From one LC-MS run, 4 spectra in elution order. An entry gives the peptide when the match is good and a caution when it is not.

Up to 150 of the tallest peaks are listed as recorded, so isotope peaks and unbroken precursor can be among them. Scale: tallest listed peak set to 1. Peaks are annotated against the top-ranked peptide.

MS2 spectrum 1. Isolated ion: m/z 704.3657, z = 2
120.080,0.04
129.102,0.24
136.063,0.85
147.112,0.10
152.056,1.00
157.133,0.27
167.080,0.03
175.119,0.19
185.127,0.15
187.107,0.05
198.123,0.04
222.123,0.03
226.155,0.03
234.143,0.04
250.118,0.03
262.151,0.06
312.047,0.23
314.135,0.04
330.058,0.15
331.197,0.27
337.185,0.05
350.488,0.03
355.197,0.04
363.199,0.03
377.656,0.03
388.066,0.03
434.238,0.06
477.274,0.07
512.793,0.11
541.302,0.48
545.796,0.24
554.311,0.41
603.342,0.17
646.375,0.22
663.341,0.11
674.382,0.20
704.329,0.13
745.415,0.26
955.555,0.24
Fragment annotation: [(147.112, "y1 +K"), (234.143, "y2 +S"), (331.197, "y3 +P"), (603.342, "y6 +GSK"), (674.382, "y7 +A"), (745.415, "y8 +A"), (955.555, "y10 +PL"), (185.127, "b2 +AI"), (129.102, "y1-H2O"), (512.793, "y11-H3PO4++"), (355.197, "b4-H3PO4"), (157.133, "a2")]
Top candidate: AITS(ph)PLAAGSKPSK
Conf.: 95%
PTMs: phosphorylation on S4 | Molecular formula: C58H103N16O22P | Measured neutral mass: 1406.717 Da

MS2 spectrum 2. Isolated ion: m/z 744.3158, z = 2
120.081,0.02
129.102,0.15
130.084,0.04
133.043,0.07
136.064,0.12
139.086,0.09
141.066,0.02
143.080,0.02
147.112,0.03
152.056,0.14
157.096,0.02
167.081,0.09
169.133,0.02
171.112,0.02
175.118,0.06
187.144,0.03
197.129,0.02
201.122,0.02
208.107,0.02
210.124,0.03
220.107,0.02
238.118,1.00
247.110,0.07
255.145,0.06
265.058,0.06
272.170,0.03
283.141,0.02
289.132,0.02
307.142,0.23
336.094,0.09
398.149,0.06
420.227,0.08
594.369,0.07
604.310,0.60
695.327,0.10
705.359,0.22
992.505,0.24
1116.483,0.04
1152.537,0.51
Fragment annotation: [(147.112, "y1 +K"), (307.142, "y2 +C(cam)"), (420.227, "y3 +L"), (604.310, "y5 +PS"), (705.359, "y6 +T"), (992.505, "y9 +SSL"), (1152.537, "y10 +C(cam)"), (265.058, "b2 +S(ph)P"), (336.094, "b3 +A"), (129.102, "y1-H2O"), (130.084, "y1-NH3"), (289.132, "y2-H2O"), (167.081, "b2-H3PO4"), (238.118, "b3-H3PO4"), (398.149, "b4-H3PO4"), (695.327, "parent-H3PO4++"), (201.122, "internal-SL"), (133.043, "imm(C(cam))")]
Top candidate: S(ph)PAC(cam)SSLTPSLC(cam)K
Conf.: 99%
PTMs: phosphorylation on S1, carbamidomethylation on C4 and carbamidomethylation on C12 | Molecular formula: C57H99N16O24PS2 | Measured neutral mass: 1486.617 Da

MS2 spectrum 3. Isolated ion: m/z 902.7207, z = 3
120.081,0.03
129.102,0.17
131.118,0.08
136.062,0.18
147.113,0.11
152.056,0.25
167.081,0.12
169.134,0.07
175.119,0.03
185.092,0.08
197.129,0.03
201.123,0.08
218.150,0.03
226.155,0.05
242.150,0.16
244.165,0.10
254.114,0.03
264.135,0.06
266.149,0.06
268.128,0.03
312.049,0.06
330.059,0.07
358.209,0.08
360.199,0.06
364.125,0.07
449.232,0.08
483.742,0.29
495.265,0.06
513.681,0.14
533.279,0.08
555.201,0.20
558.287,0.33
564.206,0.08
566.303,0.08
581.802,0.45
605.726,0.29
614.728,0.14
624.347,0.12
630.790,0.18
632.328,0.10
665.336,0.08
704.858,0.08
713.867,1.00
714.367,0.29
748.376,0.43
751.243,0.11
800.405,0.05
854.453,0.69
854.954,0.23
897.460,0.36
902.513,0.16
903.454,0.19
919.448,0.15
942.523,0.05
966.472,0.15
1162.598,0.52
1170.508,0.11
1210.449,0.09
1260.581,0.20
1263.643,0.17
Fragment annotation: [(147.113, "y1 +K"), (244.165, "y2 +P"), (358.209, "y3 +N"), (495.265, "y4 +H"), (566.303, "y5 +A"), (800.405, "y7 +SF"), (897.460, "y8 +P"), (449.232, "y8++"), (1260.581, "y11 +PVS(ph)"), (630.790, "y11++"), (129.102, "y1-H2O"), (226.155, "y2-H2O"), (966.472, "y9-H3PO4"), (483.742, "y9-H3PO4++"), (533.279, "y10-H3PO4++"), (1162.598, "y11-H3PO4"), (581.802, "y11-H3PO4++"), (1263.643, "y12-H3PO4"), (632.328, "y12-H3PO4++"), (751.243, "b6-H2O"), (513.681, "b9-H2O++"), (564.206, "b10-H2O++"), (614.728, "b11-H2O++"), (364.125, "internal-PVS(ph)"), (120.081, "imm(F)")]
Top candidate: HS(ph)SETFSSTTTVTPVS(ph)PSFAHNPK
Conf.: 55%
Could also be: HSS(ph)ETFSSTTTVTPVS(ph)PSFAHNPK (20%); HSSET(ph)FSSTTTVTPVS(ph)PSFAHNPK (10%); other (15%)
Measured neutral mass: 2705.140 Da

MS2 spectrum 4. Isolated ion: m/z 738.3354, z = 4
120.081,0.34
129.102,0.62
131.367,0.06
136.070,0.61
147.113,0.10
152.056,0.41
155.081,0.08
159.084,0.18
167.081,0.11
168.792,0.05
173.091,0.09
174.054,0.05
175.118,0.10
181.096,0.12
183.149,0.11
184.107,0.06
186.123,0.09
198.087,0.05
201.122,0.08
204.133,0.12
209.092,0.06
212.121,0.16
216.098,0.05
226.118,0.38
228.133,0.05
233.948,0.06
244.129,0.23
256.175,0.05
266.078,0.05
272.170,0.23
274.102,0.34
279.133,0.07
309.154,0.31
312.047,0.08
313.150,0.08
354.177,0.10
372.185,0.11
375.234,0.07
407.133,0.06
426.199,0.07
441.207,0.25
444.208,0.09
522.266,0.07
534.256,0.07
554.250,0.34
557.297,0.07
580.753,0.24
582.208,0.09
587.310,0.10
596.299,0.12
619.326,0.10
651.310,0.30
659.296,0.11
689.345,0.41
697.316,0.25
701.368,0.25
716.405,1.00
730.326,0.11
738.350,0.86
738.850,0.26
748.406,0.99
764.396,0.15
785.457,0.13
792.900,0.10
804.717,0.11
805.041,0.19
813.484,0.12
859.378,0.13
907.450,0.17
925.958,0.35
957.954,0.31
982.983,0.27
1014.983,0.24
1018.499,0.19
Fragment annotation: [(175.118, "y1 +R"), (375.234, "y3 +LS"), (522.266, "y4 +M(ox)"), (651.310, "y5 +E"), (764.396, "y6 +L"), (748.406, "y12++"), (957.954, "y16++"), (1014.983, "y17++ +N"), (804.717, "y21+++"), (244.129, "b2 +DK"), (372.185, "b3 +Q"), (859.378, "b22+++"), (587.310, "y5-CH4SO"), (813.484, "y7-CH4SO"), (716.405, "y12-CH4SO++"), (925.958, "y16-CH4SO++"), (982.983, "y17-CH4SO++"), (226.118, "b2-H2O"), (354.177, "b3-H2O"), (441.207, "b4-H3PO4"), (313.150, "b6-H3PO4++")]
Top candidate: DKQS(ph)PSQANGC(cam)SDHRPIDILEM(ox)LSR
Conf.: 85%
Could also be: DKQSPS(ph)QANGC(cam)SDHRPIDILEM(ox)LSR (15%)
PTMs: phosphorylation on S4, carbamidomethylation on C11 and oxidation on M22 | Molecular formula: C116H193N38O46PS2 | Measured neutral mass: 2949.312 Da

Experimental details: Origin (species): Homo sapiens. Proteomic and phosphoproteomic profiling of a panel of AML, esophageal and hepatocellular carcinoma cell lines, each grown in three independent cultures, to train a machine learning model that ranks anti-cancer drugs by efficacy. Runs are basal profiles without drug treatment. Conditions of this sample: material: cancer cell line. Digest: trypsin. MS instrument: Q Exactive Plus.